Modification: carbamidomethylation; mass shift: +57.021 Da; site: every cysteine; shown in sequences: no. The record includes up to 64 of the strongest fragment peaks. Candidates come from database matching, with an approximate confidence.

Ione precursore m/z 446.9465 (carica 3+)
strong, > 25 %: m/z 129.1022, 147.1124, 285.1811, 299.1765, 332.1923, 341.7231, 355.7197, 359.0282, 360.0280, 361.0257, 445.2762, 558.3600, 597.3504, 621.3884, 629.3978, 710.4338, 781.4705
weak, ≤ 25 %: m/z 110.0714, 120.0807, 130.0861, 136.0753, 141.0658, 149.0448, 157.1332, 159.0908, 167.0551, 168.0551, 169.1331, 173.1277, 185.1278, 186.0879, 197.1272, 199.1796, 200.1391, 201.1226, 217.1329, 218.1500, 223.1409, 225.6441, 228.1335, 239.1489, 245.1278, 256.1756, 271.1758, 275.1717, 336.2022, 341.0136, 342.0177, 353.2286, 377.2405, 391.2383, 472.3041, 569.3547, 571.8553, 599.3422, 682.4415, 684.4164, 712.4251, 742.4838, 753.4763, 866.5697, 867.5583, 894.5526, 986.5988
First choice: PVRPFLAILGGAK
Estimated probability: 99%
Chemical formula: C64H107N17O14
Calculated mass: 1337.8183 Da
Precursor mass error: -0.5 ppm
Matched intensity: 75%
Protein: Phosphoglycerate kinase 2 (PGK2, P07205)
Taxon: Homo sapiens
Measured neutral mass: 1337.818 Da
Residues the ladder does not order: none
Interpreted peaks: 120.0807 immonium F, 129.1022 y1-H2O, 130.0861 y1-NH3, 147.1124 y1, 157.1332 int. LA-CO, 169.1331 a2, 185.1278 int. LA, 186.0879 int. GGA, 197.1272 b2, 200.1391 y2-H2O, 201.1226 y2-NH3, 217.1329 b4-NH3++, 218.1500 y2, 223.1409 y5++, 225.6441 b4++, 228.1335 int. LGG, 245.1278 int. PF, 256.1756 int. VR, 275.1717 y3, 299.1765 b5++, 332.1923 y4, 336.2022 b3-NH3, 353.2286 b3, 355.7197 b6++, 391.2383 b7++, 445.2762 y5, 558.3600 y6, 569.3547 a5, 571.8553 y11++, 597.3504 b5, 621.3884 y12++, 629.3978 y7, 682.4415 a6, 710.4338 b6, 742.4838 y8, 753.4763 a7, 781.4705 b7, 894.5526 b8, 986.5988 y10

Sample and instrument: The sample originates from Homo sapiens. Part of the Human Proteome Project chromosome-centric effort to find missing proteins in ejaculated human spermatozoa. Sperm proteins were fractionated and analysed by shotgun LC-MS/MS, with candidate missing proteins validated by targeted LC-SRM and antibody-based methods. Sample details: material: ejaculated spermatozoa. The method of fragmentation was HCD.